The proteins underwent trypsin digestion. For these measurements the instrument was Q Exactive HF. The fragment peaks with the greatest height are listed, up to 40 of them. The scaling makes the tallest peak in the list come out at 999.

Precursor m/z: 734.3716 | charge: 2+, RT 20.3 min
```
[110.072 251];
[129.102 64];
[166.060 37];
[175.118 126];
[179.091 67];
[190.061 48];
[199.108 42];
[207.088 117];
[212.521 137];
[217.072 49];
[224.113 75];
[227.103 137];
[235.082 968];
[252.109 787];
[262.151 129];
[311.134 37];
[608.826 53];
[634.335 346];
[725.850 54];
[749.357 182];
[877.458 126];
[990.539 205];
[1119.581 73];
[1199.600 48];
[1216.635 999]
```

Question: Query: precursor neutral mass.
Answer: By the relation M = (m/z − 1.00728) × 2, M is 1466.729 Da.

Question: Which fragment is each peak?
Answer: 1216.635 y(10); 235.082 b(2)-NH3; 252.109 b(2); 634.335 y(5); 110.072 imm(H); 990.539 y(8); 749.357 y(6); 227.103 internal PE; 877.458 y(7); 175.118 y(1); 224.113 a(2); 1119.581 y(9); 725.850 parent-NH3++; 608.826 y(10)++; 1199.600 y(10)-NH3; 199.108 internal PE-CO

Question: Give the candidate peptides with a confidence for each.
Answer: NHPELKDSQIMR
P(correct): 0.99

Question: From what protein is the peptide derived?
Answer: Cytoplasmic protein (SAMN04488557_2619, A0A1I7NLX3, Hyphomicrobium facile), residues 117 to 128; the same sequence is also encoded elsewhere (other genes: 1).

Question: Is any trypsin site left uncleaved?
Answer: Yes, 1; the enzyme did not cut after K6.

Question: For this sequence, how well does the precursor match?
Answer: The expected m/z is 734.3723, making the error -0.9 ppm.